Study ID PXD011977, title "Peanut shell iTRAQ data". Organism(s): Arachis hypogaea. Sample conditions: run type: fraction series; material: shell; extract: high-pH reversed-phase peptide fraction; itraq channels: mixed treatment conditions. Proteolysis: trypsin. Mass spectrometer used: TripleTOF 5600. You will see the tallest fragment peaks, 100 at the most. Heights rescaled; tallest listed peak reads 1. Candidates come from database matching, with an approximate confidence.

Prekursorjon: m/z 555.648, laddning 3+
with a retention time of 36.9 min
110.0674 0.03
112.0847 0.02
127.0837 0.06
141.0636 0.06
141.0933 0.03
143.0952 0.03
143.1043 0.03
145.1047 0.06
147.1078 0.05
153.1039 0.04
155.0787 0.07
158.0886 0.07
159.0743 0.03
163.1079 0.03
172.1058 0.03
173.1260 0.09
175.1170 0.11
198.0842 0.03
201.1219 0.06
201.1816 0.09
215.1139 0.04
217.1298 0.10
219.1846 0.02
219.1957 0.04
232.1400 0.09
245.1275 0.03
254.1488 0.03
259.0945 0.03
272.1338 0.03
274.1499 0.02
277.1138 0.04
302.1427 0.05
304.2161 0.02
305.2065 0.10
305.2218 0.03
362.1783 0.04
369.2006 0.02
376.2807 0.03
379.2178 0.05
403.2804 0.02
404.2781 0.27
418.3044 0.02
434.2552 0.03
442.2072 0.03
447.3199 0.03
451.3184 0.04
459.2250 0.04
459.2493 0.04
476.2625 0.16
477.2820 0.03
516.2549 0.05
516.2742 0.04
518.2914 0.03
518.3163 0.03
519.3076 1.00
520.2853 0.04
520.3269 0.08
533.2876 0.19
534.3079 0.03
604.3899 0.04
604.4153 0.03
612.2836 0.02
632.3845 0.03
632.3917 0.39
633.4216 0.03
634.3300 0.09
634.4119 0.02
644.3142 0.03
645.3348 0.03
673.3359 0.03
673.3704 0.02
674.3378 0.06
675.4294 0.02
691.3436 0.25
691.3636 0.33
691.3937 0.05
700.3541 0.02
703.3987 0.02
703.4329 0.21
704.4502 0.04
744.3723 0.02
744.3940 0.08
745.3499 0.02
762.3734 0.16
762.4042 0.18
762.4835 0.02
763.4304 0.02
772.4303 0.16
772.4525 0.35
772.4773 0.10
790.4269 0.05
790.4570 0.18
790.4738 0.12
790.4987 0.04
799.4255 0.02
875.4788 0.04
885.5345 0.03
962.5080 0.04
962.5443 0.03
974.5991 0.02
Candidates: {"[iTRAQ8plex]-VDLASLAGTGPFGR": "99%"}
Intensity explained: 54%
Backbone bonds with an ion: 12 of 13
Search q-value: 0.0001
Observed mass: 1663.922 Da
Residues the ladder does not order: P11-F12
What each peak is:
y1: 175.1170
y2: 232.1400
y4: 476.2625
y5: 533.2876
y6: 634.3300
y7: 691.3436
y8: 762.4042
y9: 875.4788
y10: 962.5080
b1: 404.2781
b2: 519.3076
b3: 632.3917
b4: 703.4329
b5: 790.4570
b7: 974.5991
y2-NH3: 215.1139
y3-NH3: 362.1783
y5-NH3: 516.2549
y7-H2O: 673.3359
y7-NH3: 674.3378
y8-H2O: 744.3723
y8-NH3: 745.3499
b5-H2O: 772.4525
b6-H2O: 885.5345
a1: 376.2807
a3: 604.3899
a4: 675.4294
internal-SL: 201.1219
internal-PF: 245.1275